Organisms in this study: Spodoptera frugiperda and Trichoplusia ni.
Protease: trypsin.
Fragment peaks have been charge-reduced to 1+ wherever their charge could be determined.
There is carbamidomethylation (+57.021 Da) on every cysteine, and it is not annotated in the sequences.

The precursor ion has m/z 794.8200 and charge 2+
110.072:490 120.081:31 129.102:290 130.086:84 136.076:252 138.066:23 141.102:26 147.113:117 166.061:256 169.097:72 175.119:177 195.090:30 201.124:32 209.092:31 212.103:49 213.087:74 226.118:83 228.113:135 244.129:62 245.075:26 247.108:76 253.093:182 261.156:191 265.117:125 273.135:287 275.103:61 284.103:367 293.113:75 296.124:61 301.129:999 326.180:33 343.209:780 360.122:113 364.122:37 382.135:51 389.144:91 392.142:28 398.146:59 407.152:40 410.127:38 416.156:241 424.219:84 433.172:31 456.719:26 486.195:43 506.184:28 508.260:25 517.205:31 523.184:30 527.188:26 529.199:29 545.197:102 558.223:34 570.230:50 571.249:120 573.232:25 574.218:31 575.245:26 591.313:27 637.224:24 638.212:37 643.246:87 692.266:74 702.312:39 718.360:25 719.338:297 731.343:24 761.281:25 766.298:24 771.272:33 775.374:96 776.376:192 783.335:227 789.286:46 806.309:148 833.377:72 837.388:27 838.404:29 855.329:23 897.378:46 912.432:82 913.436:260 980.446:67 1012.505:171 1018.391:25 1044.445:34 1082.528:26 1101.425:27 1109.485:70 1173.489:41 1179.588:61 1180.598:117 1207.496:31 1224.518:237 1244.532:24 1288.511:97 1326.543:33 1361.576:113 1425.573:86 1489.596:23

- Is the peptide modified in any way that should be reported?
  Yes - oxidation on M9.

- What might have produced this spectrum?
    YHDEFNPDM(ox)YNK, probability 99%

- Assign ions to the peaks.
  147.113 y1, 261.156 y2, 424.219 y3, 571.249 y4, 783.335 y6, 897.378 y7, 1044.445 y8, 1173.489 y9, 1288.511 y10, 1425.573 y11, 301.129 b2, 416.156 b3, 545.197 b4, 692.266 b5, 806.309 b6, 1018.391 b8, 129.102 y1-H2O, 130.086 y1-NH3, 244.129 y2-NH3, 719.338 y6-CH4SO, 833.377 y7-CH4SO, 980.446 y8-CH4SO, 1109.485 y9-CH4SO, 1224.518 y10-CH4SO, 1361.576 y11-CH4SO, 398.146 b3-H2O, 527.188 b4-H2O, 789.286 b6-NH3, 1101.425 b9-CH4SO, 273.135 a2, 517.205 a4, 360.122 int. PDM(ox), 364.122 int. HDE-H2O, 382.135 int. HDE, 392.142 int. DEF, 506.184 int. DEFN, 523.184 int. PDM(ox)Y, 637.224 int. PDM(ox)YN, 110.072 immonium H, 120.081 immonium F, 136.076 immonium Y

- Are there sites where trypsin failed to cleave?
  No missed cleavages.

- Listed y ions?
  y1, y2, y3, y4, y6, y7, y8, y9, y10 and y11.